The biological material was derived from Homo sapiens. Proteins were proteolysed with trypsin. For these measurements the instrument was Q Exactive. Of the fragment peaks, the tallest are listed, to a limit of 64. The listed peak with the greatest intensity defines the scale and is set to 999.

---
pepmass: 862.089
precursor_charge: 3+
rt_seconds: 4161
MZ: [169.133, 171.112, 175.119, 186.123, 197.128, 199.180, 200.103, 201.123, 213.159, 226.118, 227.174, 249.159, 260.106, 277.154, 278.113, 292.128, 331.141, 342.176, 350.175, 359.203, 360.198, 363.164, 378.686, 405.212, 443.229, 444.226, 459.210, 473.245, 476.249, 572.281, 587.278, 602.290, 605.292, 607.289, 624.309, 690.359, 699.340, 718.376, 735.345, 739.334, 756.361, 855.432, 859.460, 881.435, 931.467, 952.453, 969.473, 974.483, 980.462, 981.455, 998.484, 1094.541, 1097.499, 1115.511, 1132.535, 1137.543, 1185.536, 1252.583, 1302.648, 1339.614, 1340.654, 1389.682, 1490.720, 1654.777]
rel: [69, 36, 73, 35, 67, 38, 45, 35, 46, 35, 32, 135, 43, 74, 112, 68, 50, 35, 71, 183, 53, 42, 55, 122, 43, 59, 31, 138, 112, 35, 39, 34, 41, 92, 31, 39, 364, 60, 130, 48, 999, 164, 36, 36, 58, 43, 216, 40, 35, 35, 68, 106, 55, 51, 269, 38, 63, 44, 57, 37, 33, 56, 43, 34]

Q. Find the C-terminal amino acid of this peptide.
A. Residue: arginine (R).

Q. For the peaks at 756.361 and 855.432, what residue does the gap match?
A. Spacing 99.071 -> valine (V), residue mass 99.068.

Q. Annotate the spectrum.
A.
175.119  y1
359.203  y3
473.245  y4
602.290  y5
699.340  y6
350.175  y6++
756.361  y7
378.686  y7++
855.432  y8
969.473  y9
1132.535  y10
1302.648  y12
1389.682  y13
1490.720  y14
277.154  b2
405.212  b3
476.249  b4
607.289  b5
735.345  b6
931.467  b8
1094.541  b9
342.176  y3-NH3
739.334  y7-NH3
952.453  y9-NH3
1115.511  y10-NH3
249.159  a2
169.133  internal PV-CO
171.112  internal GI
197.128  internal PV
200.103  internal QA
226.118  internal QP
260.106  internal MQ
278.113  internal YN
292.128  internal YQ
331.141  internal QAM
363.164  internal YQA
605.292  internal PVYTSG

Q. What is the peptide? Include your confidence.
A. LYQAMQPVYTSGIYNVGPENPSR
Probability: 0.99

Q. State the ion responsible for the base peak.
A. m/z 756.361 is y7: the last 7 residues (GPENPSR), charge 1+.

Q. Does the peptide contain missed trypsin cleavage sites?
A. No, none.